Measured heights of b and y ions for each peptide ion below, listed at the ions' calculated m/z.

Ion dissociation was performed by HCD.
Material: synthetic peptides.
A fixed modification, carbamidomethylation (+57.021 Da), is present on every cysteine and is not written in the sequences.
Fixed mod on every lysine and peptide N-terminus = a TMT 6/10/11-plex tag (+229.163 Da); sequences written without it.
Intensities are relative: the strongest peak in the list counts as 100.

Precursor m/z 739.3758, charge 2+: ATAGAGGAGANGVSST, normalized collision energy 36
120.0655	13	y1
207.0975	15	y2
294.1296	8	y3
301.2073	21	b1
402.2550	23	b2
473.2921	28	b3
530.3136	38	b4
601.3507	67	b5
658.3721	49	b6
715.3936	100	b7
786.4307	90	b8
843.4522	77	b9
914.4893	56	b10
1028.5322	23	b11
1085.5537	36	b12
1184.6221	8	b13

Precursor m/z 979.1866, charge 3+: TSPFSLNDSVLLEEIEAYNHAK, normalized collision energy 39
292.6895	16	y3++
331.2179	12	b1
376.2757	100	y1
418.2499	35	b2
447.3128	81	y2
584.3718	48	y3
662.3711	39	b4
698.4147	44	y4
749.4031	47	b5
861.4780	27	y5
862.4872	48	b6
932.5151	31	y6
976.5301	18	b7
1061.5577	27	y7
1091.5570	39	b8
1178.5891	34	b9
1277.6575	40	b10
1303.6843	15	y9
1390.7416	16	b11

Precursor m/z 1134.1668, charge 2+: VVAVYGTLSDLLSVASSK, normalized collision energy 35
329.2386	52	b1
376.2757	100	y1
428.3070	44	b2
463.3078	31	y2
499.3441	82	b3
550.3398	42	y3
598.4125	69	b4
621.3769	52	y4
720.4453	28	y5
761.4759	25	b5
807.4774	46	y6
818.4974	15	b6
919.5450	23	b7
920.5614	30	y7
1032.6292	16	b8
1033.6455	36	y8
1119.6611	6	b9
1148.6724	16	y9
1234.6881	24	b10
1235.7045	40	y10
1347.7721	13	b11
1348.7885	29	y11
1460.8562	10	b12
1506.8577	33	y13
1669.9210	31	y14
1939.0950	6	y17

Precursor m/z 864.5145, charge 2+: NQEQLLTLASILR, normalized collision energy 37
175.1190	99	y1
288.2030	13	y2
344.2131	75	b1
401.2871	11	y3
472.2717	48	b2
488.3191	17	y4
559.3562	22	y5
601.3143	64	b3
672.4403	18	y6
729.3729	90	b4
773.4880	42	y7
842.4570	100	b5
886.5720	43	y8
955.5410	56	b6
999.6561	39	y9
1056.5887	45	b7
1127.7147	58	y10
1169.6727	17	b8
1240.7098	23	b9
1256.7573	44	y11
1327.7419	17	b10
1384.8158	36	y12

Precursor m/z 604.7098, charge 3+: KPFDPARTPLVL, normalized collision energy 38
132.1019	5	y1
231.1703	8	y2
294.2177	37	b1++
342.7441	2	b2++
416.2783	4	b3++
441.3072	1	y4
473.7917	100	b4++
522.3181	1	b5++
557.8367	2	b6++
587.4281	5	b1
791.4795	4	b10++
866.5458	21	y8
946.5762	2	b4

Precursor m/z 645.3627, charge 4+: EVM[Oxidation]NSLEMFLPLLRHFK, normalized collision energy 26
380.5799	4	y7+++
458.2812	6	b2
510.9775	5	y10+++
523.3442	3	y2
553.9917	4	y11+++
570.3661	100	y7++
605.3166	11	b3
626.9082	33	y8++
658.7114	3	y14+++
700.4424	65	y9++
719.3596	8	b4
765.9626	53	y10++
806.3916	21	b5
830.4839	76	y11++
887.0260	19	y12++
919.4756	6	b6
1048.5182	14	b7
1179.5587	3	b8

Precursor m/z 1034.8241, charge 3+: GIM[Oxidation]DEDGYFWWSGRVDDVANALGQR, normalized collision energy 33
175.1190	29	y1
287.1917	7	b1
400.2757	21	b2
544.3202	14	y5
662.3381	21	b4
729.4002	14	y7
828.4686	100	y8
906.4076	29	b6
915.4557	14	y16++
943.4955	43	y9
1058.5225	7	y10
1080.4883	14	b16++
1099.0323	86	y19++
1126.4924	7	b8
1138.0018	36	b17++
1156.5458	7	y20++
1157.5909	14	y11
1221.0671	21	y21++

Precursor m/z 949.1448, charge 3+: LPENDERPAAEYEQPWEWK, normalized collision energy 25
343.2543	40	b1
798.4195	60	b5
936.4523	20	b14++
1024.5074	100	y14++
1252.0900	60	y18++

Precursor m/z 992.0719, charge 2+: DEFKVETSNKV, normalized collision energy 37
345.1971	33	b1
474.2397	43	b2
475.3441	43	y2
589.3871	28	y3
621.3082	18	b3
676.4191	43	y4
755.4557	34	y9++
777.4668	63	y5
819.9770	100	y10++
906.5094	68	y6
933.5324	47	b10++
978.5660	87	b4
1005.5778	51	y7
1077.6345	36	b5
1206.6770	59	b6
1307.7247	24	b7
1508.7997	20	b9

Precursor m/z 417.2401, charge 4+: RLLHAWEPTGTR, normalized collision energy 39
175.1190	19	y1
193.6393	4	b1++
250.1813	2	b2++
250.5043	4	b4+++
266.1479	10	y5++
276.1666	4	y2
306.7234	5	b3++
333.1881	31	y3
336.2098	9	b6+++
375.2528	100	b4++
379.2240	5	b7+++
386.2713	5	b1
410.7714	69	b5++
434.2358	39	y4
499.3554	2	b2
503.8110	23	b6++
531.2885	42	y5
568.3323	11	b7++
612.4395	6	b3
660.3311	2	y6
749.4984	4	b4
820.5355	5	b5